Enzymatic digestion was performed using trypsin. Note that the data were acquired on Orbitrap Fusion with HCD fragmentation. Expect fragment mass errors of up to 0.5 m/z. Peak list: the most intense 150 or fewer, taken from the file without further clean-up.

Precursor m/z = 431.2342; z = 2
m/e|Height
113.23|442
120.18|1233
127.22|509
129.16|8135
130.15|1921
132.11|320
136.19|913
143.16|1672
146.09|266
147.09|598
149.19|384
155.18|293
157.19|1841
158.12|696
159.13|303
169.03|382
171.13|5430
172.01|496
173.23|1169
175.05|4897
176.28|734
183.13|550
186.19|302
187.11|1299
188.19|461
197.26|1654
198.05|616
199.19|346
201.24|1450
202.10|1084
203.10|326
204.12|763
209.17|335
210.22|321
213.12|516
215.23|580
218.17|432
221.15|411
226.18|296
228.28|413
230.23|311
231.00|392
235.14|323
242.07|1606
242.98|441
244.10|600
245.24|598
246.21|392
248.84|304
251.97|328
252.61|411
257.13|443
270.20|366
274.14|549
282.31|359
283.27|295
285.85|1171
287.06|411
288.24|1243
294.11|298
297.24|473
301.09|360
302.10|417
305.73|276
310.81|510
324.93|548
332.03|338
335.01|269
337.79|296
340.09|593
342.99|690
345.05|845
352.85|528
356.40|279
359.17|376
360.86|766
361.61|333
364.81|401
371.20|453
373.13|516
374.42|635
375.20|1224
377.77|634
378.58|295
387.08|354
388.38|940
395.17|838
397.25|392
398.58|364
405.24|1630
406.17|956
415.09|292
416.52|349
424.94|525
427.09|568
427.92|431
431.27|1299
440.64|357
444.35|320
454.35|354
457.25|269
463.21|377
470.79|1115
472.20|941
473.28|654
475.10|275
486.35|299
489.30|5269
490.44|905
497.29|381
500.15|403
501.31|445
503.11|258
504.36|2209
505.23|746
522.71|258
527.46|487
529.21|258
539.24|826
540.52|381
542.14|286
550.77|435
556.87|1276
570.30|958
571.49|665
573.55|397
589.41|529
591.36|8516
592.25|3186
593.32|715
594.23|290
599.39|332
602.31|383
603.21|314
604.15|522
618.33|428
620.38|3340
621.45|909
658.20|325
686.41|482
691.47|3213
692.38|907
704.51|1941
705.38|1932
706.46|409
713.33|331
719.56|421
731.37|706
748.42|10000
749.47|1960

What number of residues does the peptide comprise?
8 amino acid residues.

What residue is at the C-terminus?
The residue is arginine (R).

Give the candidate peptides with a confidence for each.
LGAMNSIR
Assignment confidence: 99%

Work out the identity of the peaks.
a2 = 143.16; y1-H2O = 157.19; b2 = 171.13; y1 = 175.05; b3 = 242.07; y2 = 288.24; y3 = 375.20; y4 = 489.30; y4 isotope = 490.44; y5 = 620.38; y5 isotope = 621.45; y6 = 691.47; y6 isotope = 692.38; y7 = 748.42; y7 isotope = 749.47

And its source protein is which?
Cysteine desulfurase (KEC54_22405, A0AAX3WE20), residues 328 to 335 (not unique: other genes encoding it, 1).

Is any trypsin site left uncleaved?
It has none.

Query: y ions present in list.
y1, y2, y3, y4, y5, y6 and y7.

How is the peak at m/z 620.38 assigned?
For m/z 620.38, the assignment is y5: the last 5 residues (MNSIR), charge 1+.